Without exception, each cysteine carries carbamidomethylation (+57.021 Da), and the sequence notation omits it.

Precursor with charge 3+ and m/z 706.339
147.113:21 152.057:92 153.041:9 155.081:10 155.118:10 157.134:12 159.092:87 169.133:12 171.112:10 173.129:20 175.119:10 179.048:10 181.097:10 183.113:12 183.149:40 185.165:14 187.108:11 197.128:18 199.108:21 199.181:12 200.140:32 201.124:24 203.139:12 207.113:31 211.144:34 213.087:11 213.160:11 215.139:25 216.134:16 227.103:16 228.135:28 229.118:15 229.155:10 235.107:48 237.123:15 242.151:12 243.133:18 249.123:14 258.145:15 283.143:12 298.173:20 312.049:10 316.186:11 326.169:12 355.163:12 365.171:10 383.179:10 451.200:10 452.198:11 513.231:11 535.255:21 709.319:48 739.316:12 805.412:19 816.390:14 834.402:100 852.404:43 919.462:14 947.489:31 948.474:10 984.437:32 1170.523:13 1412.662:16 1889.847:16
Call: SKENTFYNWLEGLCVEK
Posterior probability: 90%
Other contenders: nothing close
Chemical formula: C95H141N23O30S
Explained intensity: 29%
Cleavages seen: 7 of 16
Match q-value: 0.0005
Protein's organism: Mus musculus
Observed mass: 2115.995 Da
Order not shown by the fragments: S1-K2, E3-N8, G12-L13, C14-E16
Fragment matches:
147.11	y1
159.09	imm(W)
199.11	b2-NH3
216.13	b2
258.15	y2-H2O
535.26	y4
816.39	y7-H2O
834.40	y7
947.49	y8
984.44	b8
1170.52	b9
1412.66	b11

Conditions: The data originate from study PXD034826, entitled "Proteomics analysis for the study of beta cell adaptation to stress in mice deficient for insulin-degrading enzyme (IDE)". The sample is from Mus musculus. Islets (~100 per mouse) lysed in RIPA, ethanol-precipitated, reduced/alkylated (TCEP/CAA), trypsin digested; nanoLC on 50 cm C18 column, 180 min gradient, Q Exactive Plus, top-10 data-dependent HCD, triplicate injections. Recorded for this sample: strain: NOD; material: pancreatic islets. Proteolysis: trypsin. The software merged each recognised isotope cluster into one peak at charge 1.